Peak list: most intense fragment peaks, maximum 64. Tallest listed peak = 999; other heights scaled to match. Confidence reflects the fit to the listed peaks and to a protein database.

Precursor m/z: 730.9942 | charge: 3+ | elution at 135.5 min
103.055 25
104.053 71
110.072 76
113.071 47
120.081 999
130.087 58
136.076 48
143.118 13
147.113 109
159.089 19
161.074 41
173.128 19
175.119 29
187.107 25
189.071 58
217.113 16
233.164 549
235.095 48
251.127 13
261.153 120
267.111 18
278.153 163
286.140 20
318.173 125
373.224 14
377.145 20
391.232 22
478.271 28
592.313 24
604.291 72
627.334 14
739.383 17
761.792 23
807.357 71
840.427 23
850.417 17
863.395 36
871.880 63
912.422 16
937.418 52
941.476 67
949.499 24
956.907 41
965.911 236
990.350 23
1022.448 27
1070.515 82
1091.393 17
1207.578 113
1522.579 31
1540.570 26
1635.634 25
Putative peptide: FLGMESC(mmts)GIHETTFNSIMK
Confidence: high, 99%
Calculated mass: 2189.9618 Da; Explained intensity: 77%; Peptide ends: one end was not made by the enzyme
Peak identities: 104.053 imm M; 110.072 imm H; 120.081 imm F; 130.087 y1-NH3; 147.113 y1; 161.074 internal GM-CO; 189.071 internal GM; 233.164 a2; 278.153 y2; 373.224 y3-H2O; 391.232 y3; 478.271 y4; 592.313 y5; 604.291 y10²⁺; 739.383 y6; 807.357 y14²⁺; 840.427 y7; 871.880 y15²⁺; 941.476 y8; 956.907 y17-H2O²⁺; 965.911 y17²⁺; 1022.448 y18²⁺; 1070.515 y9; 1207.578 y10

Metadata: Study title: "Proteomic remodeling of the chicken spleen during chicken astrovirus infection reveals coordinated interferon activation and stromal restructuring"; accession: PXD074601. Taxon: Gallus gallus. Sample details: strain: specific-pathogen-free White Leghorn; material: spleen; time: 4 days post-infection. enzyme=trypsin. MS/MS acquired on Q Exactive.